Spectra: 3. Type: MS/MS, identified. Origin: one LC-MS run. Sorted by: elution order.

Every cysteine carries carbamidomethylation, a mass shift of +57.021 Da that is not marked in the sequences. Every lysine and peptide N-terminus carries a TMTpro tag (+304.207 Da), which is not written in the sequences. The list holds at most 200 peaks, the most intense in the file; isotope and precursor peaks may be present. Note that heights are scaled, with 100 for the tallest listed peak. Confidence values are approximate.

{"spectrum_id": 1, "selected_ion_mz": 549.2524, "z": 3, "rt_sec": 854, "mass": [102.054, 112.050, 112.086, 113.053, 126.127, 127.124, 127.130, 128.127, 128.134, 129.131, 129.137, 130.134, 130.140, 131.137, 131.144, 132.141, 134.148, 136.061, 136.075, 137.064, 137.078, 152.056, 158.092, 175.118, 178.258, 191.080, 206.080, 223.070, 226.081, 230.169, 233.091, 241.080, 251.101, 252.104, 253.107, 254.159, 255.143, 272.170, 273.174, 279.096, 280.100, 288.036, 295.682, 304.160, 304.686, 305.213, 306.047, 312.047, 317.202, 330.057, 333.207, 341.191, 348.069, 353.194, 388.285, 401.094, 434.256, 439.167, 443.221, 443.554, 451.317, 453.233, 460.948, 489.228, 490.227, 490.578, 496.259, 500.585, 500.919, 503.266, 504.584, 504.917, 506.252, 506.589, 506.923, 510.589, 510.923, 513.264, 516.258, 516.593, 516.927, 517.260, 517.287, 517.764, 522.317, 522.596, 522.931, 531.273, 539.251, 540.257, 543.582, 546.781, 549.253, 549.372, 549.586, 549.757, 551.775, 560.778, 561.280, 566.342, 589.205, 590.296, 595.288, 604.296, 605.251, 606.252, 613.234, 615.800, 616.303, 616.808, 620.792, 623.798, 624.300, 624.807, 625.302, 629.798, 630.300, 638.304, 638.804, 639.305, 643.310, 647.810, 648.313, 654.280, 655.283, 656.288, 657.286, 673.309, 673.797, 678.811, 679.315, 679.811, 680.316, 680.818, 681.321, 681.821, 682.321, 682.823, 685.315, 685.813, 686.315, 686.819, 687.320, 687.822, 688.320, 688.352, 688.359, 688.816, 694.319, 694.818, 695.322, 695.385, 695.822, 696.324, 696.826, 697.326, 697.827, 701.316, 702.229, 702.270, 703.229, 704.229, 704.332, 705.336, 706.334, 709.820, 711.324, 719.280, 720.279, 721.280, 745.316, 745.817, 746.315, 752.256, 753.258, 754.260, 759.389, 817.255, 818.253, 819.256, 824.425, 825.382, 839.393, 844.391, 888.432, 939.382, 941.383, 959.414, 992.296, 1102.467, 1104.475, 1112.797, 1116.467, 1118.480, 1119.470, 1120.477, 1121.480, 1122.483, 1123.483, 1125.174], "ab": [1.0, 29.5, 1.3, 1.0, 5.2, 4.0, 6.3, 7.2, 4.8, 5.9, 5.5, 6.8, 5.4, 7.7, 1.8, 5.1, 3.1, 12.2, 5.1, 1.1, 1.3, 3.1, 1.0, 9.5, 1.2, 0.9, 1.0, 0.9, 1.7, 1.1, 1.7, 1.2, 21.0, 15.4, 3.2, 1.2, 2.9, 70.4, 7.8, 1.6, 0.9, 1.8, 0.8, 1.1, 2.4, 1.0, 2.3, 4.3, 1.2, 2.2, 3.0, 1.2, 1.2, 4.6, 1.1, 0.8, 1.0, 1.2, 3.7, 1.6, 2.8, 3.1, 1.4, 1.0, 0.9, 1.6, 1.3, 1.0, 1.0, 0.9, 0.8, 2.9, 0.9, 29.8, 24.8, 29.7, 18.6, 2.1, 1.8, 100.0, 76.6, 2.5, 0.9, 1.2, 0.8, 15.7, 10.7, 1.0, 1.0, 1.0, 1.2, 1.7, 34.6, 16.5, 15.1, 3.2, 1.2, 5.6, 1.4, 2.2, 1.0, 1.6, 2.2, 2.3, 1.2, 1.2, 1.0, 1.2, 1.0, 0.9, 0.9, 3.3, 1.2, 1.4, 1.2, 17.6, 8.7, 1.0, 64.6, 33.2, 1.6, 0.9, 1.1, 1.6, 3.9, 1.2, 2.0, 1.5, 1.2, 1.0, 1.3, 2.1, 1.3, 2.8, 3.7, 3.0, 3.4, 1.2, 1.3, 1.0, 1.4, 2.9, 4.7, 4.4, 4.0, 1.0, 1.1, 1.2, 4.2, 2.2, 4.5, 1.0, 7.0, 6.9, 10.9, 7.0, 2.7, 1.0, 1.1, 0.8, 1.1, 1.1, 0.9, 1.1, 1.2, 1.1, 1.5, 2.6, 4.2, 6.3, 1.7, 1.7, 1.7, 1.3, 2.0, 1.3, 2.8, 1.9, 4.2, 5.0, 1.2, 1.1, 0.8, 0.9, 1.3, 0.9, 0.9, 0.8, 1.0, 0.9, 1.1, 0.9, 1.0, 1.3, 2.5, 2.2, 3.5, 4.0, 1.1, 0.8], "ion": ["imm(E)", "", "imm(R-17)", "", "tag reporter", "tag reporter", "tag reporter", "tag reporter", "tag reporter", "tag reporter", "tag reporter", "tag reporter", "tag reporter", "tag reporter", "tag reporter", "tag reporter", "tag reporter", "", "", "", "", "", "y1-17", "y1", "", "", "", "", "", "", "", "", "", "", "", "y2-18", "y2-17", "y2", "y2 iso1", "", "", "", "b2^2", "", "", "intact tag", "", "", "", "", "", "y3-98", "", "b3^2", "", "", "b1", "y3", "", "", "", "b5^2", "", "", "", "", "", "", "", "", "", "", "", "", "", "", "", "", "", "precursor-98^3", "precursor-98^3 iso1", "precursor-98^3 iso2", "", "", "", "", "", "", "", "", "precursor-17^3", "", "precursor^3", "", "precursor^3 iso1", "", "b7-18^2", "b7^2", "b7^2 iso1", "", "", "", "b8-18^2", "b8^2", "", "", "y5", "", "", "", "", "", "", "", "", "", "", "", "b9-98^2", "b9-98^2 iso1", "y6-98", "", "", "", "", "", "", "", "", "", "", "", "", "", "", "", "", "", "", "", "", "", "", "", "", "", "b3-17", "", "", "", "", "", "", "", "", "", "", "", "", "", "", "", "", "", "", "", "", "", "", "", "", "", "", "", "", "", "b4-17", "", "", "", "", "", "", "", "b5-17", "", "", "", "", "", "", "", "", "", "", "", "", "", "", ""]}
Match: ERDAEQSSS[Phospho]PR, 99%
PTMs: phosphorylation on S9 | Elemental formula: C56[13C]7H106N19[15N]2O28P | Calculated mass: 1644.7429 Da

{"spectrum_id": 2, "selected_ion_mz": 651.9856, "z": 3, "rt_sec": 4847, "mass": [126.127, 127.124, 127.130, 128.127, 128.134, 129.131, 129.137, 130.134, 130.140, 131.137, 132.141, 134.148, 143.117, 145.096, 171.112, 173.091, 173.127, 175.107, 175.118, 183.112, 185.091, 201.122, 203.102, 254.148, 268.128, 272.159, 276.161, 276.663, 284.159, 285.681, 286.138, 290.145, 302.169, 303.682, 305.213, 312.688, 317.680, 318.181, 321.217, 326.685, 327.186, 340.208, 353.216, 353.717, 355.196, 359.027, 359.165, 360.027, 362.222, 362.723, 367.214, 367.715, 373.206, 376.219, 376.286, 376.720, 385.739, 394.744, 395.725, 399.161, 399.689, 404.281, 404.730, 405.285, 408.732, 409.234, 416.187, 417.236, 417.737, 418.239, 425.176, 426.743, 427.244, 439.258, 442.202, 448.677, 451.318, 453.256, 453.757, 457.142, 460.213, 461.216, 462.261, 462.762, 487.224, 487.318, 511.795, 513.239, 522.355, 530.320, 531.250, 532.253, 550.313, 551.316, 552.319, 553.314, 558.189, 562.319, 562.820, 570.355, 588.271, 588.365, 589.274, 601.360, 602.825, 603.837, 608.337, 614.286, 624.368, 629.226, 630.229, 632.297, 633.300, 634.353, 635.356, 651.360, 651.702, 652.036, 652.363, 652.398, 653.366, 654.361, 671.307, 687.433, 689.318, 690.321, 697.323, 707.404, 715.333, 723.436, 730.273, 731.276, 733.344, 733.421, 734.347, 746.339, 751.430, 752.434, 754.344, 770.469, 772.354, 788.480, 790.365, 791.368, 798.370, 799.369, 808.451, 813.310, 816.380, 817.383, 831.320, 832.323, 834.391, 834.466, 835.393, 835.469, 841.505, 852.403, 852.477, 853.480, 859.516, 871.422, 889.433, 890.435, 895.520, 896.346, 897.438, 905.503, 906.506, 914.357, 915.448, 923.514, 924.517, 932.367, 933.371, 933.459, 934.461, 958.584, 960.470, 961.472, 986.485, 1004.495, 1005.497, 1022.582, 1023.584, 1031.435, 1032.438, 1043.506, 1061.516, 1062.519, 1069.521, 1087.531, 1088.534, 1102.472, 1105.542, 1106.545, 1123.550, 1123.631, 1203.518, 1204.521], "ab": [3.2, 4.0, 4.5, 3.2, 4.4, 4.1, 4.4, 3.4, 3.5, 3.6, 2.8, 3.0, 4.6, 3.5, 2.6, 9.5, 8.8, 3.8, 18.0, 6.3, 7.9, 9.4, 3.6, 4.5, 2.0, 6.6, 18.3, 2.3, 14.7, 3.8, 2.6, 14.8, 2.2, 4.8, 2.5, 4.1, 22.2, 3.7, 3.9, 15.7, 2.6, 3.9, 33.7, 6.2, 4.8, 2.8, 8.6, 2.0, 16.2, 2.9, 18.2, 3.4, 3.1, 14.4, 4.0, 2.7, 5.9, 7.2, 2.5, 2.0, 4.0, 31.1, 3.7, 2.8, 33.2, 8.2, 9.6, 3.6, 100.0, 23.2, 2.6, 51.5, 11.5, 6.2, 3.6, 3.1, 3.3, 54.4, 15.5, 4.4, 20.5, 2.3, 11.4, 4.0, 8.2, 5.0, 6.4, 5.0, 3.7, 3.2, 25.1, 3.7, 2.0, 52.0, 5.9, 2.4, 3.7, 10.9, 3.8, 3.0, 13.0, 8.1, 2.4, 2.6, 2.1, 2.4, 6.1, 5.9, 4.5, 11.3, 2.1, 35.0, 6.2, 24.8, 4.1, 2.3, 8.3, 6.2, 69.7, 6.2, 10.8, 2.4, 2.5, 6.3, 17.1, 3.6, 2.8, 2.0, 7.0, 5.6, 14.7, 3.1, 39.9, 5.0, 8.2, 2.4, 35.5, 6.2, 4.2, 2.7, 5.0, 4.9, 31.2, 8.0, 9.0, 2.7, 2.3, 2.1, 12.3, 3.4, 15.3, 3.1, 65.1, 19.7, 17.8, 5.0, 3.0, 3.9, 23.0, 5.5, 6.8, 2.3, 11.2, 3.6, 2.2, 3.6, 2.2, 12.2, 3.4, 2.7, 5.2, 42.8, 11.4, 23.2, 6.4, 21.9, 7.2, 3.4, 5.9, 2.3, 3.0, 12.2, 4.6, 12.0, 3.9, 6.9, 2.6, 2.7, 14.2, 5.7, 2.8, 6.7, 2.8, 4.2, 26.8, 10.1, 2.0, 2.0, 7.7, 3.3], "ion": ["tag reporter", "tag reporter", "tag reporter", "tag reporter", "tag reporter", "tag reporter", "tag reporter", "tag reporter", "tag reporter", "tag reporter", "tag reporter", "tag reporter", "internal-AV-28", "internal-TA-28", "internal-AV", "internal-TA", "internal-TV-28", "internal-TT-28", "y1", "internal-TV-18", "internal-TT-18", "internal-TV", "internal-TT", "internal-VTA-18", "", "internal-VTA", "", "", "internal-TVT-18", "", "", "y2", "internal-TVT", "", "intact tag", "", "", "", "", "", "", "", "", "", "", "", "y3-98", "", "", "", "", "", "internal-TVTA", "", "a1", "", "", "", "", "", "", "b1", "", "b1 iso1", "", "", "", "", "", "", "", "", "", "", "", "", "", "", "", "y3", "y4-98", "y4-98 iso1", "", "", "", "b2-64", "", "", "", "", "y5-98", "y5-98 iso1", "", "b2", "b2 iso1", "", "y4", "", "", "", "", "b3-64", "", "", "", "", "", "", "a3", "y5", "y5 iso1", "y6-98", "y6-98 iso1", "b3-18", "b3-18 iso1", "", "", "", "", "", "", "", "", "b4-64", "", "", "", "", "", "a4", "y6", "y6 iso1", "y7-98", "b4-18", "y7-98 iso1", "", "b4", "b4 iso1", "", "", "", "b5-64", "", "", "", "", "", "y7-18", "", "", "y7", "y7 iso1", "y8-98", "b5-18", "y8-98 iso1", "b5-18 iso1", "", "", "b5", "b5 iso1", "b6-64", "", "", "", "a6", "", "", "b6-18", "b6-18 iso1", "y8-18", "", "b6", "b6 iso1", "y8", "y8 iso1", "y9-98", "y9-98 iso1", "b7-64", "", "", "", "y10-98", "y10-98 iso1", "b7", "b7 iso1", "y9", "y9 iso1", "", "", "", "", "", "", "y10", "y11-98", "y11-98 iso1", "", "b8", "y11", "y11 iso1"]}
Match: VM[Oxidation]TVTAVTTTATS[Phospho]DR, 98%
PTMs: oxidation on M2 and phosphorylation on S13 | Elemental formula: C71[13C]7H138N19[15N]2O32PS | Calculated mass: 1952.9451 Da

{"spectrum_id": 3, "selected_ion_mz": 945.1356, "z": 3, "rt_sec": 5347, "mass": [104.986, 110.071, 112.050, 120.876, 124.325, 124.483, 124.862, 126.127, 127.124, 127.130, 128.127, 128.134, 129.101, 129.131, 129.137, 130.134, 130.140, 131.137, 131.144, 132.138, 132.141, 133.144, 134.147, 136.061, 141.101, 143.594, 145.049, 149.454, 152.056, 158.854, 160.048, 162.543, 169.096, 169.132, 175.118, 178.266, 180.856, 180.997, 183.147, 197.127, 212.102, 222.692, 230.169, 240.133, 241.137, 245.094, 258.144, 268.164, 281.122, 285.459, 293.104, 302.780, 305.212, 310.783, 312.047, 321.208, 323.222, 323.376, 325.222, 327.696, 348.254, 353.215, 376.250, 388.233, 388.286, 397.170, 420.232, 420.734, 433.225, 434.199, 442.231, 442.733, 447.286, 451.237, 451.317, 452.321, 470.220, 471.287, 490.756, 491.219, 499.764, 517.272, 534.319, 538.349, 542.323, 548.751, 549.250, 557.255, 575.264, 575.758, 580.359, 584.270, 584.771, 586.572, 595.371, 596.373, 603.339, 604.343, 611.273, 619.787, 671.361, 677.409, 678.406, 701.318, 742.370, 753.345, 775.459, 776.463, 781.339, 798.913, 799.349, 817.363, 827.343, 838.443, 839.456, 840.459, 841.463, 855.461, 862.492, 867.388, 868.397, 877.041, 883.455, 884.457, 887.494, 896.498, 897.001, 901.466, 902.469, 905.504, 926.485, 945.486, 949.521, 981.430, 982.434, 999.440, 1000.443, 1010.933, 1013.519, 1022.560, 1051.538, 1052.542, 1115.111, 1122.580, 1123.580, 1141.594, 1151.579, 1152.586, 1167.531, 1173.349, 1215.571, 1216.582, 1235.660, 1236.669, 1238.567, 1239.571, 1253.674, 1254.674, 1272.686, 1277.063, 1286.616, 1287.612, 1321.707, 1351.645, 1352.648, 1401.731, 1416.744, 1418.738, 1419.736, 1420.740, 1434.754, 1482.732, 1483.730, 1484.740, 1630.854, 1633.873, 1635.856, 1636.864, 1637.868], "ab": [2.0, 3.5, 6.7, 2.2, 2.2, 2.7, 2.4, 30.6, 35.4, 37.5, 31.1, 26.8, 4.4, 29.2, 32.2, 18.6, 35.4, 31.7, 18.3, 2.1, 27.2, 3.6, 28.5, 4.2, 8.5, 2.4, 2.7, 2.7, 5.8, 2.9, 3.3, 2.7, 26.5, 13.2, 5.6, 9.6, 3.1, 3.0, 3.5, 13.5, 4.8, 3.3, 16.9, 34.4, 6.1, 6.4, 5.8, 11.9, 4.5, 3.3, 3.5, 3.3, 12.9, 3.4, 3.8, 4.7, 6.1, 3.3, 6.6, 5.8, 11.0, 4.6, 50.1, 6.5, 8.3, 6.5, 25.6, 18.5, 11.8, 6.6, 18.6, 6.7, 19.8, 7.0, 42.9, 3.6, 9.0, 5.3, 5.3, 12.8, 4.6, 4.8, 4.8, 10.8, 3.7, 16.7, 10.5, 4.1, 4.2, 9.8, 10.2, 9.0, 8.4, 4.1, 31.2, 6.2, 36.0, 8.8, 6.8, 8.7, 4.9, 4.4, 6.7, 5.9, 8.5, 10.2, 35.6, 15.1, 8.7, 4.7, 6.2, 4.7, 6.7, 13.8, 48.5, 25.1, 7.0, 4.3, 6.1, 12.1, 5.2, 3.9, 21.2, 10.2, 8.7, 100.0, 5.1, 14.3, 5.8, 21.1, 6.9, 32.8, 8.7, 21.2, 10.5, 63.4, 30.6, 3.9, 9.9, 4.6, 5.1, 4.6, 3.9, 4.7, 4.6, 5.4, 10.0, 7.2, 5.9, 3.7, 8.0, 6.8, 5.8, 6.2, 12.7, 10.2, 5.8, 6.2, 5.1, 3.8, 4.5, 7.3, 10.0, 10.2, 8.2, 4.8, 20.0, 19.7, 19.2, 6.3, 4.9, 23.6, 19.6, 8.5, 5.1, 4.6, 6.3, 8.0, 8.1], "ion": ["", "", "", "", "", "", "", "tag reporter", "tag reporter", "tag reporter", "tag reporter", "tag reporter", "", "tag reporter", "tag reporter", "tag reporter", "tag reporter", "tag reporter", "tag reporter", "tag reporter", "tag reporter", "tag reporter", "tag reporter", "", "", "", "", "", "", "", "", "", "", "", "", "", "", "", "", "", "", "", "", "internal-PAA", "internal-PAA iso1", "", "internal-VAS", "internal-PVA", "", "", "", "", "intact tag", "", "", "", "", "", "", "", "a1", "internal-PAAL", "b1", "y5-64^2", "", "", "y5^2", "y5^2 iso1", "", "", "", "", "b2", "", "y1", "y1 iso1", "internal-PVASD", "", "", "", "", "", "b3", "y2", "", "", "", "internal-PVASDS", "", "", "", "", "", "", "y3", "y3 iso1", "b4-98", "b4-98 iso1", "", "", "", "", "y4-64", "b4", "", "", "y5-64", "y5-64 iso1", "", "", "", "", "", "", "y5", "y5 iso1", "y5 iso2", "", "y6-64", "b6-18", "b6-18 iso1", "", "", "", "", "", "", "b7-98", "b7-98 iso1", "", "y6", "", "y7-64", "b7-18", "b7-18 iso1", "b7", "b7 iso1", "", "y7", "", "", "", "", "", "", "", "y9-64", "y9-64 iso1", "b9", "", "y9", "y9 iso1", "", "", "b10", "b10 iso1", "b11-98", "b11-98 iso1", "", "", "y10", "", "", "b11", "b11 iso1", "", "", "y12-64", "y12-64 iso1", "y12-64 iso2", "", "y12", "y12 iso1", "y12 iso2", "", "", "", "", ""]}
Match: AASS[Phospho]PSNPAALPVASDSSPM[Oxidation]GSK, 98%
PTMs: phosphorylation on S4 and oxidation on M20 | Elemental formula: C104[13C]14H196N27[15N]4O44PS | Calculated mass: 2832.3862 Da

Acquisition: Recorded for this sample: fraction: 1. For digestion, trypsin was used. The method of fragmentation was HCD.